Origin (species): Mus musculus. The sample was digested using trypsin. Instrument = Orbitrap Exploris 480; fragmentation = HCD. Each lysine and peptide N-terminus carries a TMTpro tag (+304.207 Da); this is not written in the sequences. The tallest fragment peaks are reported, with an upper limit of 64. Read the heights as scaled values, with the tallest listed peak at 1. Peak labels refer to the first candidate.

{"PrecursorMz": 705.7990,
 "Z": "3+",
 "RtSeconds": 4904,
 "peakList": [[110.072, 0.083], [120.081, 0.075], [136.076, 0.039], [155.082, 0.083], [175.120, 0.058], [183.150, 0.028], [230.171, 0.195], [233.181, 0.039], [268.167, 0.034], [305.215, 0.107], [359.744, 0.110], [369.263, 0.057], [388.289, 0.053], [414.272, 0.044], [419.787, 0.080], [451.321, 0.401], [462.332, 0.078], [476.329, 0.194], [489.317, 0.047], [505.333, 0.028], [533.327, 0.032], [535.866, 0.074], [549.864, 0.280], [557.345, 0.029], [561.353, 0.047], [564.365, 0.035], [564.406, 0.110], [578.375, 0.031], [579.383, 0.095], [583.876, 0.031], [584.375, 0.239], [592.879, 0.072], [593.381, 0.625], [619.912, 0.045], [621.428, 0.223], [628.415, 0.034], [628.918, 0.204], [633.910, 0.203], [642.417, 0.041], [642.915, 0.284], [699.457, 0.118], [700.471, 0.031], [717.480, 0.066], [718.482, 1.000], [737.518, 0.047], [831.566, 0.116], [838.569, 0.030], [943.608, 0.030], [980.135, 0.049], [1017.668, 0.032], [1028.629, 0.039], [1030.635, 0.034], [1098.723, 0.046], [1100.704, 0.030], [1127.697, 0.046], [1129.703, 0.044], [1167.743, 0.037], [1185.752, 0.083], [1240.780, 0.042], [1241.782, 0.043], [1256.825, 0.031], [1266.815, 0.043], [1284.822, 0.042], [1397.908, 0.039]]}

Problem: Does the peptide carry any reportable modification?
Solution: No reportable modification.

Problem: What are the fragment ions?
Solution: y1 451.321; y2 564.406; y3 621.428; y4 718.482; y4++ 359.744; y5 831.566; y7 1017.668; b1 737.518; b1++ 369.263; b2 838.569; b2++ 419.787; b3++ 476.329; b4 1098.723; b4++ 549.864; b5 1185.752; b5++ 593.381; b6 1284.822; b6++ 642.915; b7 1397.908; b7++ 699.457; y4-H2O 700.471; b5-H2O 1167.743; b5-H2O++ 584.375; b6-H2O 1266.815; b6-H2O++ 633.910; a6 1256.825; int PG 155.082; int LPG 268.167; immonium F 120.081; tag ion 305.215

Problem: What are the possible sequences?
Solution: KTLFSVLPGLK (near certain, 99%)